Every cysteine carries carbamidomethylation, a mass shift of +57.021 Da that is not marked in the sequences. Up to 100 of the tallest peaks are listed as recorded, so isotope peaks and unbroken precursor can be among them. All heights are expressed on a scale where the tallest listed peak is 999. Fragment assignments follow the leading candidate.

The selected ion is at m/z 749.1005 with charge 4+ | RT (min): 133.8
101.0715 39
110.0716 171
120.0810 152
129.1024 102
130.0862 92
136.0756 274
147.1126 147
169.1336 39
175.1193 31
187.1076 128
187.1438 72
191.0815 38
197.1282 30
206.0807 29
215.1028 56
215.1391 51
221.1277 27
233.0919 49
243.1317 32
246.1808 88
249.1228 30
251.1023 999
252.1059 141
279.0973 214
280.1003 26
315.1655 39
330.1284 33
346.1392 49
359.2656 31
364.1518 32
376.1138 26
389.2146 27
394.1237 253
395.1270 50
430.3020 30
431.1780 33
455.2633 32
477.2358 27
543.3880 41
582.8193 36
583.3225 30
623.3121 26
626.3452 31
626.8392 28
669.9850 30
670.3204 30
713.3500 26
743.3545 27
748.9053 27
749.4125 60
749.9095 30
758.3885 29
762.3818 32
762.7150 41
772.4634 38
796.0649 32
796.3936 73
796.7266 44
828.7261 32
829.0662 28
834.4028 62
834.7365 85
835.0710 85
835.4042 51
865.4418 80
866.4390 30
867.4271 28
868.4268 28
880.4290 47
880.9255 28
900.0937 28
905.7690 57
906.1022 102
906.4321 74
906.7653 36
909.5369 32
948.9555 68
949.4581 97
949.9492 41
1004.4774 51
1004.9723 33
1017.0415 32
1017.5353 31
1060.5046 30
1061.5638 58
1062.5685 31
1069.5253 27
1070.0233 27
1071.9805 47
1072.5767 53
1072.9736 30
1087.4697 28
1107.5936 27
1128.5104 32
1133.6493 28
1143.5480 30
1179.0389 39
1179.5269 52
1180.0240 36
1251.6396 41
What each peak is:
mz,ion
101.0715,immonium Q
110.0716,immonium H
120.0810,immonium F
129.1024,y1-H2O
130.0862,y1-NH3
136.0756,immonium Y
147.1126,y1
187.1076,internal DV-CO
215.1028,internal DV
221.1277,internal TF-CO
246.1808,y2
249.1228,internal TF
251.1023,a2
252.1059,a2 isotope
279.0973,b2
280.1003,b2 isotope
330.1284,internal DVD
346.1392,internal DTF-H2O
359.2656,y3
364.1518,internal DTF
376.1138,b3-H2O
394.1237,b3
395.1270,b3 isotope
430.3020,y4
431.1780,internal DVDT
455.2633,y8 2+
477.2358,internal DTFL
543.3880,y5
582.8193,y11 2+
583.3225,y11 2+ isotope
626.3452,y12 2+
713.3500,y19 3+
758.3885,y14 2+
762.3818,y20 3+
762.7150,y20 3+ isotope
772.4634,y7
796.0649,y21 3+
796.3936,y21 3+ isotope
796.7266,y21 3+ 2nd isotope
834.4028,y22 3+
834.7365,y22 3+ isotope
835.0710,y22 3+ 2nd isotope
835.4042,y22 3+ 3rd isotope
867.4271,y23 3+
880.4290,y16 2+
880.9255,y16 2+ isotope
905.7690,y24 3+
906.1022,y24 3+ isotope
906.4321,y24 3+ 2nd isotope
906.7653,y24 3+ 3rd isotope
948.9555,y17 2+
949.4581,y17 2+ isotope
1004.4774,y18-NH3 2+
1004.9723,y18-NH3 2+ isotope
1060.5046,y19-H2O 2+
1069.5253,y19 2+
1070.0233,y19 2+ isotope
1107.5936,y10
Interpretation: DYDVDTFLQHEDYTSGPTHNDIALVK (99%)
Modifications: none; Theoretical neutral mass: 2992.3727 Da; Explained intensity: 75%; Backbone bonds with an ion: 19 of 25; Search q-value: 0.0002
Likely co-fragmented peptide: ASLEDQVVQTNPVLEAYGNAK, charge 3, m/z 749.38; its peaks: y4 389.2146, y6 623.3121, b7 743.3545, y8 865.4418, y10 1061.5638

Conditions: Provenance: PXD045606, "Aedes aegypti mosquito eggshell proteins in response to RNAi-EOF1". The sample was prepared from Aedes aegypti aegypti. Enzyme: trypsin. MS instrument: Q Exactive Plus.